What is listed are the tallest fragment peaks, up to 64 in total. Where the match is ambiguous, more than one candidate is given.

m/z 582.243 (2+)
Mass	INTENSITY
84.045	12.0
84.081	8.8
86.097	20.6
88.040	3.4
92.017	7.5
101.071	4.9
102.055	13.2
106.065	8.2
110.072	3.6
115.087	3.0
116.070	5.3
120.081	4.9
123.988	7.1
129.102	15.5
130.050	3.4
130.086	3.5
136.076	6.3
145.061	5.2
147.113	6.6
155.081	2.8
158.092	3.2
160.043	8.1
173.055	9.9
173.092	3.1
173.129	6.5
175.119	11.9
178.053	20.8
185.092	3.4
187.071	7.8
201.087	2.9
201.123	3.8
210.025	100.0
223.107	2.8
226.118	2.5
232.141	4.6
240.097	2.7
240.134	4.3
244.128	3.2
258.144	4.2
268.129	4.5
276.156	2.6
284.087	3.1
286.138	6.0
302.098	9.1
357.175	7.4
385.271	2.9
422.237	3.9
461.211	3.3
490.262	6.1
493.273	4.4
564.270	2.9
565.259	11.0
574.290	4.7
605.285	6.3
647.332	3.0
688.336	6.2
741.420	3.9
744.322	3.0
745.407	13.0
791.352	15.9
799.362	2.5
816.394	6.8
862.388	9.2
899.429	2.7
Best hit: DGEAGEDEVSR (prob. 99%)
Molecular formula: C44H70N14O23
Theoretical neutral mass: 1162.4738 Da
Taxon: Mycolicibacterium smegmatis
Measured neutral mass: 1162.471 Da
Fragment ions:
84.045 imm(E-H2O)
88.040 a1
102.055 imm(E)
145.061 a2
158.092 y1-NH3
173.055 b2
175.119 y1
284.087 b3-H2O
302.098 b3
490.262 y4
605.285 y5
791.352 y7
862.388 y8

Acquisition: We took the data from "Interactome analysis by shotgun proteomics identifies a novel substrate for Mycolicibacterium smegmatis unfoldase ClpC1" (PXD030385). The material is from Mycolicibacterium smegmatis MC2 155. Sample details: strain: MC2155; treatment: anti-FLAG co-immunoprecipitation. Digested with trypsin. Acquisition was done on Q Exactive.